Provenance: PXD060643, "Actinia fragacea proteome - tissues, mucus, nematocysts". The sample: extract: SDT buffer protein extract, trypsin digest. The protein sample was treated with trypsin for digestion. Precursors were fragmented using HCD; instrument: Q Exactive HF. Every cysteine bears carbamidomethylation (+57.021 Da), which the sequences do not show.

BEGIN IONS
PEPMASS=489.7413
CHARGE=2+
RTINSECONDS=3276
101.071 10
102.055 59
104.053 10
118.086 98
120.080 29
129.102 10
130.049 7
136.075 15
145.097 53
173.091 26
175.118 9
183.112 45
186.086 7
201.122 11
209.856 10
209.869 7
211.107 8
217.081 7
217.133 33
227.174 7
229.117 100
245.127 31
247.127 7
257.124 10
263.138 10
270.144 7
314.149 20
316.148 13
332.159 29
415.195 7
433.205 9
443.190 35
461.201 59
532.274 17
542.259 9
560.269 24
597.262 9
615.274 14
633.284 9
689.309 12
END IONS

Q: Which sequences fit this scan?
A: TAPFSEVEV
How sure: 99%

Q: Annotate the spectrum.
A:
- 102.055: immonium E
- 118.086: y1
- 120.080: immonium F
- 145.097: a2
- 173.091: b2
- 229.117: y2-H2O
- 247.127: y2
- 270.144: b3
- 314.149: int PFS-H2O
- 316.148: int SEV
- 332.159: int PFS
- 461.201: int PFSE
- 560.269: int PFSEV
- 615.274: b6-H2O
- 633.284: b6
- 689.309: int PFSEVE